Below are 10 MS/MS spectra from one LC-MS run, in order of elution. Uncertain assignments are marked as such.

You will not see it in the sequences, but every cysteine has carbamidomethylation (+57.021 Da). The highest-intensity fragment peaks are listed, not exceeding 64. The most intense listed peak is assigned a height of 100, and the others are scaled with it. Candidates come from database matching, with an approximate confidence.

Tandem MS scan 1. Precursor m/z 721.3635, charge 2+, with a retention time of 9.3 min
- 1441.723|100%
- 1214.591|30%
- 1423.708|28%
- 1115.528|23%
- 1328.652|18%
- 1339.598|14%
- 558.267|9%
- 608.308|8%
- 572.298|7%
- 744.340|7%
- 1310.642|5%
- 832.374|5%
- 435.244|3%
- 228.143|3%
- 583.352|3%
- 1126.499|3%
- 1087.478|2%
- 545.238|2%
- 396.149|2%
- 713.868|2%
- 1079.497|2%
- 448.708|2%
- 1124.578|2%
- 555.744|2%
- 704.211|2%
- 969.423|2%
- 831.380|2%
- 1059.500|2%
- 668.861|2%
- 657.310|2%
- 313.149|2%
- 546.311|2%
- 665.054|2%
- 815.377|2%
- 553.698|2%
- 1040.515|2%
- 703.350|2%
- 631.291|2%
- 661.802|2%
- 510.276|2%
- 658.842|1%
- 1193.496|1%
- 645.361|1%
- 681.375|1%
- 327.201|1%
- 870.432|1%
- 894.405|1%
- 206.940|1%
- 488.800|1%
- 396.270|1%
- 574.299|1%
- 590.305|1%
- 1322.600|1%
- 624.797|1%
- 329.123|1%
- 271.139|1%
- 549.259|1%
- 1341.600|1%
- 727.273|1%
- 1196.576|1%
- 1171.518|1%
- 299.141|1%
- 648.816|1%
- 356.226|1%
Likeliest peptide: INVGGGLSGDHCKK
Reliability: 99%
Could also be: none close
Mods: only the fixed ones
Precursor error: -1.3 ppm
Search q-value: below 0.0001
Order not fixed by the main ion series: G4-L7, G9-D10, C12-K14
Matched peaks: y3 = 435.244, y4 = 572.298, y6 = 744.340, y7 = 831.380, y11 = 1115.528, y11^2+ = 558.267, y12 = 1214.591, y13 = 1328.652, b3 = 327.201, b10 = 870.432, y11-H2O^2+ = 549.259, y12-H2O = 1196.576, y13-H2O = 1310.642, parent = 1441.723, int(NVG) = 271.139

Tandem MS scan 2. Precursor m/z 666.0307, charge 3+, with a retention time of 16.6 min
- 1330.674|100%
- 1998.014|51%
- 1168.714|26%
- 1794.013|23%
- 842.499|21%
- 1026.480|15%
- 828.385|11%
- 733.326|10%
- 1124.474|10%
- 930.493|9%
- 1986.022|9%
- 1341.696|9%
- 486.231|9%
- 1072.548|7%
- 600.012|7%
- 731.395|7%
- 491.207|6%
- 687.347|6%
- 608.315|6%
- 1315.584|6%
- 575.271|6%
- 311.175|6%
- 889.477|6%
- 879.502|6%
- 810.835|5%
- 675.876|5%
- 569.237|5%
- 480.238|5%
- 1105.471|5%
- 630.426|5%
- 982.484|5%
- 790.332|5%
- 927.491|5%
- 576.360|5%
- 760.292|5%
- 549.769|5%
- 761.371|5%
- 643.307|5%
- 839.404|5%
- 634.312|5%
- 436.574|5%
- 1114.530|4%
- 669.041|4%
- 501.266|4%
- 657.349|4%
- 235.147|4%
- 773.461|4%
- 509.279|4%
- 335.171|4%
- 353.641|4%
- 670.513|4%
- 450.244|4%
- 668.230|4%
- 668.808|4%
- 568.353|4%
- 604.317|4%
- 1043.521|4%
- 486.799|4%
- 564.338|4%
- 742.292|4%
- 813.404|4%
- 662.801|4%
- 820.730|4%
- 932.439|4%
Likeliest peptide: AVGHHGDGPRPWLRGQKK
Reliability: 60%
Could also be: none close
Matched peaks: y9 = 1168.714, b9 = 828.385, b12^2+ = 634.312

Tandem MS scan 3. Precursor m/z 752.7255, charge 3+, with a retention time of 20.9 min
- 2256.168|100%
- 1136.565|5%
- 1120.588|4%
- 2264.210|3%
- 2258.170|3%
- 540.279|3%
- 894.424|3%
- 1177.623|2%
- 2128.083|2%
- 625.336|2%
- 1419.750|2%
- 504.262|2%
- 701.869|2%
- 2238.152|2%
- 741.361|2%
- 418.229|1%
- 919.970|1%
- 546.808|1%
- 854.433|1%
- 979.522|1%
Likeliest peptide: KAEEEHLGILGPQLHADVGDK
Reliability: 90%
Could also be: none close
Mods: none
Precursor error: +0.0 ppm
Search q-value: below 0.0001
Order not fixed by the main ion series: A2-L7, P12-Q13, H15-D17, V18-K21
Matched peaks: y4 = 418.229, y7 = 741.361, y8 = 854.433, y10^2+ = 540.279, y11 = 1136.565, y12^2+ = 625.336, y14 = 1419.750, y20 = 2128.083, b8 = 894.424, b9^2+ = 504.262, b10 = 1120.588, b11 = 1177.623, b13^2+ = 701.869, b17^2+ = 919.970, parent = 2256.168

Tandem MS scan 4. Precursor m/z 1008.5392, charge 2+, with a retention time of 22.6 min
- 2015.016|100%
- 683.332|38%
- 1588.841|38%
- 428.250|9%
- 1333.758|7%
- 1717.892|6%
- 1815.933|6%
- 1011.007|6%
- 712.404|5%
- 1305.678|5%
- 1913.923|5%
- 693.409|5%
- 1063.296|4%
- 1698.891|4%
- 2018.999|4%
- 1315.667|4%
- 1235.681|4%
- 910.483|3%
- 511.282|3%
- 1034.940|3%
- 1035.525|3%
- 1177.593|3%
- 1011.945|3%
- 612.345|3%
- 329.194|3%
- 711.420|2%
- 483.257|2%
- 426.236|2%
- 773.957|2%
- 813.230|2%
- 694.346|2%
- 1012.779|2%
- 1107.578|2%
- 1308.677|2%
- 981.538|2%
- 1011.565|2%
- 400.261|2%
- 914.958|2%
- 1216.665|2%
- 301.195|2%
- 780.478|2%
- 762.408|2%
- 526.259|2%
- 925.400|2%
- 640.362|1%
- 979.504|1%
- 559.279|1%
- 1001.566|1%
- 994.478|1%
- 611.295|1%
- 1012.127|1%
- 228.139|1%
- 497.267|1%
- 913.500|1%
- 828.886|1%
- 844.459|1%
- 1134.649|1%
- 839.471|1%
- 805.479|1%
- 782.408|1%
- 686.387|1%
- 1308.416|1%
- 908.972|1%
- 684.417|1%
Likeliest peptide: TVVQPSVGAAAGPVVPPCPGR
Reliability: 99%
Could also be: none close
Mods: only the fixed ones
Precursor error: +0.8 ppm
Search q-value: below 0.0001
Order not fixed by the main ion series: T1-V2, V3-Q4, P5-S6, G8-A9, G12-V14, P16-C18, P19-R21
Matched peaks: y3 = 329.194, y6 = 683.332, y7 = 782.408, y10 = 1035.525, y12 = 1177.593, y14 = 1305.678, y17 = 1588.841, y19 = 1815.933, b4 = 428.250, b6 = 612.345, b9 = 839.471, b10 = 910.483, b11 = 981.538, b15 = 1333.758, y18-H2O = 1698.891, b14-H2O = 1216.665, int(PSVGAA) = 483.257

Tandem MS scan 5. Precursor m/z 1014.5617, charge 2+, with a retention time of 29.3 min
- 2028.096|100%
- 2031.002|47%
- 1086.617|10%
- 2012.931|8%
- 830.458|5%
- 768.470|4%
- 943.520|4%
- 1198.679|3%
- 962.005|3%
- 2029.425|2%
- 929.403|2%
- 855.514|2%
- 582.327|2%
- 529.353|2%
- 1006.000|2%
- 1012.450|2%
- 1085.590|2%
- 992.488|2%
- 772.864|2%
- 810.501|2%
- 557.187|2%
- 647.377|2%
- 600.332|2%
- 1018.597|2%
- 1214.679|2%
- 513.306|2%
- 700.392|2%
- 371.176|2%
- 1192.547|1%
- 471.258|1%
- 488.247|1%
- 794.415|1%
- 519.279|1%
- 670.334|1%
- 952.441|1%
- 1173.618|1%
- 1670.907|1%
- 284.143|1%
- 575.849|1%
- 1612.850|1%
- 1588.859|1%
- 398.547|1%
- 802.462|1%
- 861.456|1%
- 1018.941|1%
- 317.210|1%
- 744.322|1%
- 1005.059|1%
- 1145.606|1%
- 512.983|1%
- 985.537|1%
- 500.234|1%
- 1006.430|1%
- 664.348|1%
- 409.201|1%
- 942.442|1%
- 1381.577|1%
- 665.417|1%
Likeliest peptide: ALKEASMVITESPAALQLR
Reliability: 90%
Could also be: none close
Mods: none
Precursor error: +0.2 ppm
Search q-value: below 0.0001
Order not fixed by the main ion series: A1-A5, M7-V8, T10-E11, P13-A15, Q17-R19
Matched peaks: y4 = 529.353, y7 = 768.470, y8 = 855.514, y10 = 1085.590, y11 = 1198.679, b5 = 513.306, b6 = 600.332, b8 = 830.458, b9 = 943.520, b11 = 1173.618, b16 = 1612.850, b6-H2O = 582.327

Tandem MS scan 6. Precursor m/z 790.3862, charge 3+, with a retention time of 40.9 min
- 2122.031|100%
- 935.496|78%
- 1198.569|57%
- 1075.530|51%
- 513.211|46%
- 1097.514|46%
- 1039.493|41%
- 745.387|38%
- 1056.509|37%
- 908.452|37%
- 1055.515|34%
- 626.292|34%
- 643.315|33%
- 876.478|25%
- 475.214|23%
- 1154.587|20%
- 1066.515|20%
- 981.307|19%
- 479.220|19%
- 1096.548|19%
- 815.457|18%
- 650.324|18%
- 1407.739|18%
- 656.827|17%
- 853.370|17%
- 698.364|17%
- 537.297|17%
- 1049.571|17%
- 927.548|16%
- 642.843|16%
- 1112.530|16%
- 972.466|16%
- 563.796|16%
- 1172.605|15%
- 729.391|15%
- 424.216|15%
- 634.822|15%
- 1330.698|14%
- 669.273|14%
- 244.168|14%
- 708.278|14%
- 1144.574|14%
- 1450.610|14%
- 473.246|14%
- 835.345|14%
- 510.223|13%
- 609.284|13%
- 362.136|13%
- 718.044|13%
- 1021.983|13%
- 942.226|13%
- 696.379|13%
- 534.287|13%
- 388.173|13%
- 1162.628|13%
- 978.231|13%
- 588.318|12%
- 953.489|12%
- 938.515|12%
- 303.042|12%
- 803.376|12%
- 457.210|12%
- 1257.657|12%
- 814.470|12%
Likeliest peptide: TFMVIHGWTVTGMYESWVPK
Reliability: 90%
Could also be: none close
Mods: none
Precursor error: -0.7 ppm
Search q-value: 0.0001
Order not fixed by the main ion series: T1-W8, T9-V10, T11-G12, E15-V18, P19-K20
Matched peaks: y2 = 244.168, y6 = 745.387, y7 = 908.452, y8 = 1039.493, b8 = 972.466, b10 = 1172.605, b9-H2O = 1055.515, b10-H2O = 1154.587, b12-H2O^2+ = 656.827, b9-H2O 13C = 1056.509

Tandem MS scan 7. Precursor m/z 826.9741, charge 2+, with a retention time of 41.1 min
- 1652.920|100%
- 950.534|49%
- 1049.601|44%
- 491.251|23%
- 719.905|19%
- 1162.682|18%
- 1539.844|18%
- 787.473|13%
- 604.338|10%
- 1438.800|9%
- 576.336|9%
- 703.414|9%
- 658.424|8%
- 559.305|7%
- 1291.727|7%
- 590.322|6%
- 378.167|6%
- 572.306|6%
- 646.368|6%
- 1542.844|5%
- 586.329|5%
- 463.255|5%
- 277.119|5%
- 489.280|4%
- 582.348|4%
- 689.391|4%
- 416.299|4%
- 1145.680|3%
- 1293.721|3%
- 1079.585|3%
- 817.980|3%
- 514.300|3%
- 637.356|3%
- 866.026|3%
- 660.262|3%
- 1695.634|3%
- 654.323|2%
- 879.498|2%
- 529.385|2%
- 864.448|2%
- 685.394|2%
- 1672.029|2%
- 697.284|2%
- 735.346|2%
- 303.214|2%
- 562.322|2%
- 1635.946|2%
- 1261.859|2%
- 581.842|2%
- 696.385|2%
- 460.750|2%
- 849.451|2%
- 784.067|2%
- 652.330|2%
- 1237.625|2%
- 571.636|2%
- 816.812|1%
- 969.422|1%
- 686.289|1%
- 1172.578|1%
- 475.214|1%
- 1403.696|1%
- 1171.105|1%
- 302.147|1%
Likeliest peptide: ITFELVYEELLKR
Reliability: 90%
Could also be: none close
Mods: none
Precursor error: +9.2 ppm
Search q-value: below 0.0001
Order not fixed by the main ion series: K12-R13
Matched peaks: y2 = 303.214, y3 = 416.299, y4 = 529.385, y5 = 658.424, y6 = 787.473, y7 = 950.534, y8 = 1049.601, y9 = 1162.682, y9^2+ = 581.842, y10 = 1291.727, y10^2+ = 646.368, y11 = 1438.800, y11^2+ = 719.905, y12 = 1539.844, b4 = 491.251, b5 = 604.338, b6 = 703.414, b10 = 1237.625, y10-H2O^2+ = 637.356, b5-H2O = 586.329, b6-H2O = 685.394, a4 = 463.255, a5 = 576.336, parent = 1652.920, int(FE) = 277.119, int(TFE) = 378.167

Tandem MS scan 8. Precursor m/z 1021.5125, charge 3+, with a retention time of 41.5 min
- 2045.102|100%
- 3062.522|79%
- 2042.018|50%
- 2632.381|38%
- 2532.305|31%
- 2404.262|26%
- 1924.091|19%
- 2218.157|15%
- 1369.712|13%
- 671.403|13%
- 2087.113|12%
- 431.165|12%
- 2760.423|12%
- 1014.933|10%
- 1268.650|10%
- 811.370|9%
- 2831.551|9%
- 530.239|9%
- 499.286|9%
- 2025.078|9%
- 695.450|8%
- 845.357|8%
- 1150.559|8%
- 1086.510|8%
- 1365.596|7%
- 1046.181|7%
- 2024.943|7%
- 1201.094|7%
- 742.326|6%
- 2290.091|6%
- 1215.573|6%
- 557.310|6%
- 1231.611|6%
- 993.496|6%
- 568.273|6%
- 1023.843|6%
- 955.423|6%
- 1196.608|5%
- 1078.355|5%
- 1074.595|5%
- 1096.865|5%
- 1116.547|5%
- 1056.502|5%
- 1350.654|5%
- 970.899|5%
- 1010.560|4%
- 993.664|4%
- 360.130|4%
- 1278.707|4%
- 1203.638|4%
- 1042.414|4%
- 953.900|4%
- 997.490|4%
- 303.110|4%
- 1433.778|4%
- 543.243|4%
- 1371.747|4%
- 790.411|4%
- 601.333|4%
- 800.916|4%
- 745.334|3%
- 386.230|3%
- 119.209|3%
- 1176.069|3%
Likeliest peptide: CAAGAVEWMYPTGALIVNLRPNTFSPAR
Reliability: 90%
Could also be: none close
Mods: only the fixed ones
Precursor error: -3.6 ppm
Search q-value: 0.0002
Order not fixed by the main ion series: C1-A3, P11-I16, V17-R28
Matched peaks: y12 = 1371.747, y18 = 1924.091, y19 = 2087.113, y20 = 2218.157, y21 = 2404.262, y23 = 2632.381, y25 = 2760.423, b3 = 303.110, b4 = 360.130, b5 = 431.165, b6 = 530.239, b8 = 845.357, parent = 3062.522

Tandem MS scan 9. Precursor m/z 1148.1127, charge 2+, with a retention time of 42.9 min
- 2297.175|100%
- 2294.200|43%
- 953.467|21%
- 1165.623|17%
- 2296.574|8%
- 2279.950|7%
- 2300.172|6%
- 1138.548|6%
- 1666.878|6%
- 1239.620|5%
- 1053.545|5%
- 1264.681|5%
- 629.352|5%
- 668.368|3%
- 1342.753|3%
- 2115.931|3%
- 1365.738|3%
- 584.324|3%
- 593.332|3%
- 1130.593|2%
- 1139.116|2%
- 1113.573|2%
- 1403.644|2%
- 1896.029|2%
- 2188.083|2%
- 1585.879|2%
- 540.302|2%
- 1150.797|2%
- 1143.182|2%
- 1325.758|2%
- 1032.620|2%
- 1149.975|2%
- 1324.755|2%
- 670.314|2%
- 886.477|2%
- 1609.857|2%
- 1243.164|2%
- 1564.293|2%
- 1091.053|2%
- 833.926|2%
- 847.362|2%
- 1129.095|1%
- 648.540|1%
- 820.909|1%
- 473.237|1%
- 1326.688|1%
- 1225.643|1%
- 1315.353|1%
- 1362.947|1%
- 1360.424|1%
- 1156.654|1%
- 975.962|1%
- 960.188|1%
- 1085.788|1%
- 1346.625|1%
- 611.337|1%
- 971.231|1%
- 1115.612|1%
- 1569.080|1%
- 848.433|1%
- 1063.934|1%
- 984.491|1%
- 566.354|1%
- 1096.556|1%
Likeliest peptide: EILTTAGPFTVLVPSVSSFSSR
Reliability: 90%
Could also be: none close
Mods: none
Precursor error: -2.2 ppm
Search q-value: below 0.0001
Order not fixed by the main ion series: E1-A6, P8-F9, L12-V13, P14-V16, S17-R22
Matched peaks: y6 = 670.314, y9 = 953.467, y11 = 1165.623, y12 = 1264.681, y13 = 1365.738, y15 = 1609.857, y16 = 1666.878, b6 = 629.352, b11 = 1130.593, b13 = 1342.753, b5-H2O = 540.302, b6-H2O = 611.337, b7-H2O = 668.368, b13-H2O = 1324.755, parent-H2O^2+ = 1139.116, b13-H2O 13C = 1325.758

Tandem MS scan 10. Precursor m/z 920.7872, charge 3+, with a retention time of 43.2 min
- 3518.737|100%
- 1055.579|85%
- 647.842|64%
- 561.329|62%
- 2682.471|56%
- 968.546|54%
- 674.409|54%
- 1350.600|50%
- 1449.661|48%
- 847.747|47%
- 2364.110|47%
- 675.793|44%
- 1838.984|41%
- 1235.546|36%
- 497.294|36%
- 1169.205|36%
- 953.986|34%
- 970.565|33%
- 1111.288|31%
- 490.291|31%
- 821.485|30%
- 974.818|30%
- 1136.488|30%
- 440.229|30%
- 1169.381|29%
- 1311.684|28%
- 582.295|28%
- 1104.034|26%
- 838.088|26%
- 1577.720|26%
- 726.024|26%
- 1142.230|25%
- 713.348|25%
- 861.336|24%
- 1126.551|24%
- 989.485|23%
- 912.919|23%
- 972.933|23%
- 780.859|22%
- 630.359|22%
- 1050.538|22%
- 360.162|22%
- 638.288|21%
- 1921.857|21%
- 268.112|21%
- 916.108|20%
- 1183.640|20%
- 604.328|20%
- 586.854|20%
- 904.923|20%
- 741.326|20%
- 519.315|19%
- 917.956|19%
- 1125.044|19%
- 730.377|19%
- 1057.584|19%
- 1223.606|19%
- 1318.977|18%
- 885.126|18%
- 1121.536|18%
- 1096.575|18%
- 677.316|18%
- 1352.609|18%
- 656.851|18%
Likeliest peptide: DVYLLHESYDDVQQSFFLAETLK
Reliability: 99%
Could also be: none close
Mods: none
Precursor error: +2.4 ppm
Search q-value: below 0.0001
Order not fixed by the main ion series: D1-L5, H6-D10, E20-K23
Matched peaks: y4 = 490.291, y5 = 561.329, y6 = 674.409, y7 = 821.485, y8 = 968.546, y9 = 1055.579, y10 = 1183.640, y11 = 1311.684, b5 = 604.328, b10 = 1235.546, b11 = 1350.600, b11^2+ = 675.793, b12 = 1449.661, b13 = 1577.720, y11-NH3^2+ = 647.842, y19-H2O^2+ = 1126.551, b3-H2O = 360.162, b13-NH3^2+ = 780.859, b16-H2O = 1921.857

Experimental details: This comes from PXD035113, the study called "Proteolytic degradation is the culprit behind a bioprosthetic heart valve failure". The biological source of the sample is Homo sapiens. Proteolysis: trypsin. The instrument was maXis.